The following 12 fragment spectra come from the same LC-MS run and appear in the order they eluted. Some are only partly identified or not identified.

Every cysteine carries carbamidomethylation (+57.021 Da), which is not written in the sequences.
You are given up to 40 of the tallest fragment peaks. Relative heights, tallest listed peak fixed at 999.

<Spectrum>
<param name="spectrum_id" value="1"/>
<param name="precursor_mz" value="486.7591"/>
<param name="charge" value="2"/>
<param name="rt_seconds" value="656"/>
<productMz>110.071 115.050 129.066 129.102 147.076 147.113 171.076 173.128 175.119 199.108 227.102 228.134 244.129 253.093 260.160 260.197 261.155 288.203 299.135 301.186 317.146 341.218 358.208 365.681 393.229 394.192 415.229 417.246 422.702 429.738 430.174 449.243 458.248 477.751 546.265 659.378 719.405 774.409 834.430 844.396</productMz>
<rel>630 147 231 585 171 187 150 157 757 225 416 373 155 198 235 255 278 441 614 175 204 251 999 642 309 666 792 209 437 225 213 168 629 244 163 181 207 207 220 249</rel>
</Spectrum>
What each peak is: {"y(1)+": 147.113, "y(3)+": 301.186, "y(4)+": 358.208, "y(5)++": 244.129, "y(1)-H2O+": 129.102, "precursor-H2O++": 477.751}
First choice: DRTIEGGPK
Estimated confidence: 0.35
Could also be: EPK[+114.0429]ESIR, 0.15

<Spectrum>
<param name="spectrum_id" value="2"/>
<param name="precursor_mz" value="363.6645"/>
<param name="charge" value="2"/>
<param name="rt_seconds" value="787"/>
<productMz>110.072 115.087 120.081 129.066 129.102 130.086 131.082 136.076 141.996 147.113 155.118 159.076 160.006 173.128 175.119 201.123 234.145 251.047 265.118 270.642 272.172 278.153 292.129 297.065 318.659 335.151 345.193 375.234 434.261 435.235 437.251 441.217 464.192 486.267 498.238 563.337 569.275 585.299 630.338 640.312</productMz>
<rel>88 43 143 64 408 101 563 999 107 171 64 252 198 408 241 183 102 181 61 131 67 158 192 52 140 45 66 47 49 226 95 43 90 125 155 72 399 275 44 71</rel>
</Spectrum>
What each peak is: -
First choice: no confident match

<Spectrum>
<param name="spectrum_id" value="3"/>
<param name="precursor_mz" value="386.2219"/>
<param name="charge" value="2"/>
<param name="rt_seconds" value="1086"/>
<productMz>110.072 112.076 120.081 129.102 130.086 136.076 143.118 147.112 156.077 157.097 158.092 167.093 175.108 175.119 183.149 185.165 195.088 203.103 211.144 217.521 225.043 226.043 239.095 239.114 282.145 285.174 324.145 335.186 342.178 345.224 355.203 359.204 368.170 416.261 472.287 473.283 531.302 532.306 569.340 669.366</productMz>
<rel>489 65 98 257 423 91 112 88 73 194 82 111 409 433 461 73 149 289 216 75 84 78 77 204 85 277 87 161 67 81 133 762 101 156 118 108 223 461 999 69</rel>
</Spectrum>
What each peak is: {"y(1)+": 175.119, "y(3)+": 359.204, "y(4)+": 472.287, "y(5)+": 569.340, "y(5)++": 285.174, "b(2)+": 203.103, "y(1)-NH3+": 158.092, "y(3)-NH3+": 342.178, "b(3)-H2O+": 282.145, "a(2)+": 175.108, "int. PL-CO": 183.149, "int. PL": 211.144}
First choice: TTPLPSR
Estimated confidence: 0.65

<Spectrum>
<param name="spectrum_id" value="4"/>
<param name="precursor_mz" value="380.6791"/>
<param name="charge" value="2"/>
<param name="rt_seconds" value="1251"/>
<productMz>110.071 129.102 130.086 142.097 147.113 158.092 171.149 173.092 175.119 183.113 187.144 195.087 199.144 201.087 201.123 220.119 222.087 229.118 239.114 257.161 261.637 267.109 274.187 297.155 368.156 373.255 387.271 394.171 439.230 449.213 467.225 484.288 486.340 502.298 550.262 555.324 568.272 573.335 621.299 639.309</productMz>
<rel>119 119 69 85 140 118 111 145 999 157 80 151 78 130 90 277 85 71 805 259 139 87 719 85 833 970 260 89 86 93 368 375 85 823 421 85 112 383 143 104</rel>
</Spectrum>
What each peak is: -
First choice: no reliable match

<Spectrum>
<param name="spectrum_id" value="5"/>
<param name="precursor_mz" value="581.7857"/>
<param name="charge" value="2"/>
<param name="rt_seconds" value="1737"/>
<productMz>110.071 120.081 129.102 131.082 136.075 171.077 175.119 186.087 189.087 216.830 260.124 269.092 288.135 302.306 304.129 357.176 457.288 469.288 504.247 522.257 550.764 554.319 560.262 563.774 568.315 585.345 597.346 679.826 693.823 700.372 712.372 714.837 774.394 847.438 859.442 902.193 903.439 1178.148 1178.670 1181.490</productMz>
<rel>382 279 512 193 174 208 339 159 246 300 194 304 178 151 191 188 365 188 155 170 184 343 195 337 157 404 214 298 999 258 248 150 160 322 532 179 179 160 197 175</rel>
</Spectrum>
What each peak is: -
First choice: not identified

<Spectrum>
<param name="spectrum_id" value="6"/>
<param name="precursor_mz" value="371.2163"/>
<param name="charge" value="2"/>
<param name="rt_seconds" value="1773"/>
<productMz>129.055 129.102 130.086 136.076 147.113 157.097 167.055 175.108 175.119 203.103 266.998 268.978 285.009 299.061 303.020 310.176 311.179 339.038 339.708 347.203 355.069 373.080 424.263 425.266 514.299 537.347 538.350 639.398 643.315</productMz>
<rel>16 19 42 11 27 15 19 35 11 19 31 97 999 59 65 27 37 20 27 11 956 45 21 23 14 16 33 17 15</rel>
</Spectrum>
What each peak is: {"y(1)+": 147.113, "y(5)+": 514.299, "b(4)+": 424.263, "y(1)-H2O+": 129.102, "y(1)-NH3+": 130.086}
First choice: VQPVGNK
Estimated confidence: 0.50

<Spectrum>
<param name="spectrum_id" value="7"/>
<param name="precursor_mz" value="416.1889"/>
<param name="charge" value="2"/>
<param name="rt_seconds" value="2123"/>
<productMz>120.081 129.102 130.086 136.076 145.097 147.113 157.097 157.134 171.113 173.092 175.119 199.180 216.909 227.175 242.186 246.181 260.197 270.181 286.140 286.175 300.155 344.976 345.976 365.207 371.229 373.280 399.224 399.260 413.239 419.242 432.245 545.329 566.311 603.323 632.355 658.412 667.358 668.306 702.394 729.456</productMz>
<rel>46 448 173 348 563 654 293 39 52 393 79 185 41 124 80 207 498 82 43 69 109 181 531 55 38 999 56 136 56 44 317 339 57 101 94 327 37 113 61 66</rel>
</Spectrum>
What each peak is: {"y(1)+": 147.113, "y(6)+": 668.306, "y(1)-H2O+": 129.102, "y(1)-NH3+": 130.086, "immonium F": 120.081, "immonium Y": 136.076}
First choice: YGGFMEK
Estimated confidence: 0.45
Probable co-eluting peptide: TAIIGEVK (2+, m/z 415.75): b(2)+ 173.092, y(2)+ 246.181, b(3)+ 286.175, b(4)+ 399.260, y(4)+ 432.245, y(5)+ 545.329, y(6)+ 658.412

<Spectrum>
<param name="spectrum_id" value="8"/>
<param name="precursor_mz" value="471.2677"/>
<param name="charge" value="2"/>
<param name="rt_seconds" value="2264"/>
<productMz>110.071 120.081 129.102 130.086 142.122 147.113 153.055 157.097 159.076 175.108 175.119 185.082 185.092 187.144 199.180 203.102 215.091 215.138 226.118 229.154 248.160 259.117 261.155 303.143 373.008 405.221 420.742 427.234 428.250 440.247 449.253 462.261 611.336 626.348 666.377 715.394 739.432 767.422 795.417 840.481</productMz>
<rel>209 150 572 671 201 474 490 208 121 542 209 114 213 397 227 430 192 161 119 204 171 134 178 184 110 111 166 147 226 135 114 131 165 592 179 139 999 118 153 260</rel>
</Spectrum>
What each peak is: -
First choice: unidentified

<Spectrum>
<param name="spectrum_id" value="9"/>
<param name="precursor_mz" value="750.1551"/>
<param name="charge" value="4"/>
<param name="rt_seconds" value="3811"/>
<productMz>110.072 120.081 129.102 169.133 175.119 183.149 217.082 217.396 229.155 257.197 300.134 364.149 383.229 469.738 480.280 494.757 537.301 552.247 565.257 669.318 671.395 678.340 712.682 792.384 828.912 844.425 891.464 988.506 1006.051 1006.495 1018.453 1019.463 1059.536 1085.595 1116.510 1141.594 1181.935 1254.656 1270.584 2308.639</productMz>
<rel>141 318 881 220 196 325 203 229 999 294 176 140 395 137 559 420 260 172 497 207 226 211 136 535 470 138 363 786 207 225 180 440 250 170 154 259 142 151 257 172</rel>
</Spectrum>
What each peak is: -
First choice: unidentified

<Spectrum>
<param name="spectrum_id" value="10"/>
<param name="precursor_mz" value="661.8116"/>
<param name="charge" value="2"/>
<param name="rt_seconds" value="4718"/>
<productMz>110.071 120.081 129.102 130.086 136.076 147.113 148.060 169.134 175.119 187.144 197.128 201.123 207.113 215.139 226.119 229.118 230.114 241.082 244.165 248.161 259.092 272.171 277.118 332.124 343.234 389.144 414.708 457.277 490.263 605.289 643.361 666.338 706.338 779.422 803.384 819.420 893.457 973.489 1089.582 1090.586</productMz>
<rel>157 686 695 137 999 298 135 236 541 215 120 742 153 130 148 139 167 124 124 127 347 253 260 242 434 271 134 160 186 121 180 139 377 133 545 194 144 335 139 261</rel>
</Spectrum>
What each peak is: {"y(1)+": 147.113, "y(3)+": 343.234, "y(4)+": 457.277, "y(5)+": 643.361, "y(6)+": 803.384, "y(8)+": 973.489, "y(1)-H2O+": 129.102, "y(1)-NH3+": 130.086, "b(3)-H2O+": 332.124, "b(4)-H2O+": 389.144, "immonium Y": 136.076}
First choice: EGYGLCWNPVK
Estimated confidence: 0.98
Bond coverage: 6 of 10; Protein's organism: Phaffia rhodozyma
Probable co-eluting peptide: HCALALLIPVTGPTQHPR (3+, m/z 661.03): y(1)+ 175.119, y(2)+ 272.171, b(6)+ 666.338, b(7)+ 779.422, y(8)+ 893.457, y(10)+ 1089.582

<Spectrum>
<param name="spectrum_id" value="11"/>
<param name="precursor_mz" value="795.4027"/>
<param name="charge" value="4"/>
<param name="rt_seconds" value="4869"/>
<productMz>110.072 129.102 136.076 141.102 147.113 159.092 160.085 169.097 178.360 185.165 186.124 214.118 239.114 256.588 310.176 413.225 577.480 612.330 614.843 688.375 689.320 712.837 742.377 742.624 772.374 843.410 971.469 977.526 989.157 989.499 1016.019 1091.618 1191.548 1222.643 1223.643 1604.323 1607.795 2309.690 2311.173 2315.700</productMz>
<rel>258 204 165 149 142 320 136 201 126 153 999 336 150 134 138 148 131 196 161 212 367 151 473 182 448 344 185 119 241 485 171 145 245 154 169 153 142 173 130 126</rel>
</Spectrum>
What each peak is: {"y(1)+": 147.113, "y(2)+": 310.176, "y(11)+": 1222.643, "y(18)++": 1016.019, "y(26)+++": 989.157, "b(2)+": 214.118, "y(1)-H2O+": 129.102, "a(2)+": 186.124, "immonium H": 110.072, "immonium Y": 136.076, "immonium W": 159.092, "y(26)+++ isotope": 989.499, "y(11)+ isotope": 1223.643}
First choice: NVPTEHVHHPWTLPSSHPAFAEVANLYK
Estimated confidence: 0.60

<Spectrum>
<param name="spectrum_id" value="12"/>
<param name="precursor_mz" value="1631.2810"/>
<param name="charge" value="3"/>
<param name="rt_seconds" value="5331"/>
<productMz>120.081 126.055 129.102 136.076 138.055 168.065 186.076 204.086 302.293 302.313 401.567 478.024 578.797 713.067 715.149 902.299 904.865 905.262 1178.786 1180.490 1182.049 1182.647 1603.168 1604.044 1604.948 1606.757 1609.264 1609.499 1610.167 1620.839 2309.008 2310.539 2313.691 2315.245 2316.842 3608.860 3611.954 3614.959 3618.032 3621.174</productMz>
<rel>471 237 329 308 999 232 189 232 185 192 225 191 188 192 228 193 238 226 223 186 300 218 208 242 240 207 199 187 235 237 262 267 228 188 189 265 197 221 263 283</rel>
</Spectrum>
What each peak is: -
First choice: unidentified

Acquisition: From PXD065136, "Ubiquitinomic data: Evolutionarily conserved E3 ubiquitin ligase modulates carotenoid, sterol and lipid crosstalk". Sample from Phaffia rhodozyma. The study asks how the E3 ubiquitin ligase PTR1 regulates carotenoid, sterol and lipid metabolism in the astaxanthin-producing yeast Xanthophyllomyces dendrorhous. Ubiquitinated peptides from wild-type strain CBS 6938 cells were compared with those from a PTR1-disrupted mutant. Proteins were extracted from 12 h cultures in urea buffer, alkylated with iodoacetamide, digested with trypsin and desalted on C18. K-ε-GG peptides were enriched by antibody. Analysis used nanoLC C18 on a Q Exactive HF-X in positive mode, DDA top20 with HCD. Conditions of this sample: strain: CBS 6938; material: cells; time: 12 h culture; extract: K-ε-GG ubiquitin remnant peptide enrichment. The digesting enzyme was trypsin. Which instrument and fragmentation? Q Exactive HF-X and HCD.